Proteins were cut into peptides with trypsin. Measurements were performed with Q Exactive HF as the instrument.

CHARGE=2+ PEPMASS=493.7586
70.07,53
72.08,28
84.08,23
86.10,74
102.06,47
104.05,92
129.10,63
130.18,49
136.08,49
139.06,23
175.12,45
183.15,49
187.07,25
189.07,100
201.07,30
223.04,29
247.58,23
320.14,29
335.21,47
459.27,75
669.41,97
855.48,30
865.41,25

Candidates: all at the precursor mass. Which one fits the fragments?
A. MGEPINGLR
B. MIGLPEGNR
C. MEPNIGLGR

MGEPINGLR, listed as A. Ion types: b and y; matched: 6 for A, 2 for B and 2 for C.

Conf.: 0.99
Fragment matches: 70.07 P immonium, 86.10 L/I immonium, 102.06 E immonium, 104.05 M immonium, 175.12 y1, 187.07 internal GE, 189.07 b2, 335.21 y6++, 459.27 y4, 669.41 y6, 855.48 y8